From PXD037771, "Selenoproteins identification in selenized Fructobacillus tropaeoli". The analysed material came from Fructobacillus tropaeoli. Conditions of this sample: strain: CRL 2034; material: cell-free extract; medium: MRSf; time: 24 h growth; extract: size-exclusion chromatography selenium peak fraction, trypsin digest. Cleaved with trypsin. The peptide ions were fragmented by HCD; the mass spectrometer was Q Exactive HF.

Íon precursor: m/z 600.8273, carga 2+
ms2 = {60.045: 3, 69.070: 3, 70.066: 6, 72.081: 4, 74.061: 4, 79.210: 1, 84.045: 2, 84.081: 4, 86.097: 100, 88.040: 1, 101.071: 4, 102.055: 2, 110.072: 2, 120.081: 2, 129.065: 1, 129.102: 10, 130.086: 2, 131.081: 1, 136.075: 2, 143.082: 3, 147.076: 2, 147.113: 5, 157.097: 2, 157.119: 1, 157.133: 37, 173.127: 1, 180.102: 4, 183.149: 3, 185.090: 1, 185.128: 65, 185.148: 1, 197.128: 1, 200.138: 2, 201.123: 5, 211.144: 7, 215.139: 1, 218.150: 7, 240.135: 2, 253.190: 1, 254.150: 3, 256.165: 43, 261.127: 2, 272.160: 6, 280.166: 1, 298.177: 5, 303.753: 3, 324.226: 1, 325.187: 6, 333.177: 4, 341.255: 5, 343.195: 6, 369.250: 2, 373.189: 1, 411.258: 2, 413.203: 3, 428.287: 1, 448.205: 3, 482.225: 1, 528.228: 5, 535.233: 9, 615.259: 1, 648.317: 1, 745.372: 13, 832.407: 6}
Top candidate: IAALSPLSDDAK, 99%
PTMs: none
Calculated monoisotopic mass: 1199.6398 Da
Mass error: +0.2 ppm
Matched intensity: 86%
Cleavages seen: 10 of 11
Protein: Exopolysaccharide export protein/domain GumC/Wzc1 (GumC) (R53137_KAKDMLNK_00104, A0ABN9YNG7)
Location: 844-855
Taxon: Fructobacillus tropaeoli
Neutral mass: 1199.640 Da
Assigned peaks: 60.045 (Imm-S); 70.066 (Imm-P); 84.081 (Imm-K-NH3); 86.097 (Imm-L/I); 88.040 (Imm-D); 129.102 (y1-H2O+); 130.086 (y1-NH3+); 143.082 (internal AA); 147.113 (y1+); 157.097 (internal SP-CO); 157.133 (a2+); 183.149 (internal PL-CO); 185.090 (internal SP); 185.128 (b2+); 200.138 (y2-H2O+); 201.123 (y2-NH3+); 211.144 (internal PL); 218.150 (y2+); 254.150 (internal ALS-H2O); 256.165 (b3+); 272.160 (internal ALS); 280.166 (internal LSP-H2O); 298.177 (internal LSP); 333.177 (y3+); 341.255 (a4+); 343.195 (internal AALS); 369.250 (b4+); 373.189 (y7++); 411.258 (internal LSPL); 413.203 (internal PLSD); 448.205 (y4+); 528.228 (internal PLSDD); 535.233 (y5+); 648.317 (y6+); 745.372 (y7+); 832.407 (y8+)